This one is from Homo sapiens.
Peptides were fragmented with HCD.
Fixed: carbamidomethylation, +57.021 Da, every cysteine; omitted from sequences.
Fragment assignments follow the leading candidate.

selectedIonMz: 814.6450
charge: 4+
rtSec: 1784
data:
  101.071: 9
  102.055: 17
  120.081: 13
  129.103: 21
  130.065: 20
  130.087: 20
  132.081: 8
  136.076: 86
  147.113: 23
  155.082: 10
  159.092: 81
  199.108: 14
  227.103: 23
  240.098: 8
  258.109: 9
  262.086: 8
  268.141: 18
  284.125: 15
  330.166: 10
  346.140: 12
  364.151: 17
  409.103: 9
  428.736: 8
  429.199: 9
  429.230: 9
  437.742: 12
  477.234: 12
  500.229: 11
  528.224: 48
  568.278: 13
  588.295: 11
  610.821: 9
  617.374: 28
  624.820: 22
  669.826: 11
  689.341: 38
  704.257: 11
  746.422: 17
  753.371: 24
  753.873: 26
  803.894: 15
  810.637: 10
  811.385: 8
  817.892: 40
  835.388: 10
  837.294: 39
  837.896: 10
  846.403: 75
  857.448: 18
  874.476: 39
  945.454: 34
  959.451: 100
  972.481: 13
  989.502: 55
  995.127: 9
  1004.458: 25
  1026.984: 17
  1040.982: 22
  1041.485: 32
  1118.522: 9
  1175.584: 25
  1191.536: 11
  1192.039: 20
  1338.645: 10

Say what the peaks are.
147.113 [y_1], 617.374 [y_5], 746.422 [y_6], 874.476 [y_7], 437.742 [y_7^2+], 989.502 [y_8], 1175.584 [y_9], 588.295 [y_9^2+], 1338.645 [y_10], 669.826 [y_10^2+], 811.385 [y_13^2+], 1004.458 [y_16^2+], 268.141 [b_2], 528.224 [b_4], 568.278 [b_9^2+], 624.820 [b_10^2+], 689.341 [b_11^2+], 753.371 [b_12^2+], 817.892 [b_13^2+], 846.403 [b_14^2+], 959.451 [b_16^2+], 1040.982 [b_17^2+], 1191.536 [b_19^2+], 129.103 [y_1-18], 130.087 [y_1-17], 857.448 [y_7-17], 428.736 [y_7-18^2+], 429.230 [y_7-17^2+], 972.481 [y_8-17], 835.388 [b_7-17], 1118.522 [b_9-17], 837.896 [b_14-17^2+], 500.229 [a_4], 155.082 [internal-GP], 199.108 [internal-EP-28], 227.103 [internal-EP], 240.098 [internal-EQ-18], 258.109 [internal-EQ], 284.125 [internal-EGP], 101.071 [imm Q], 102.055 [imm E], 136.076 [imm Y], 159.092 [imm W], 753.873 [b_12^2+ isotope], 1041.485 [b_17^2+ isotope], 1192.039 [b_19^2+ isotope]

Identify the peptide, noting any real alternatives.
[-17.0265]-QRMEPRAPWIEQEGPEYWDQETRNVK
Confidence: 0.90
Next best: none in contention

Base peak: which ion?
What appears at m/z 959.451 is b_16^2+, namely the first 16 residues (QRMEPRAPWIEQEGPE), charge 2+.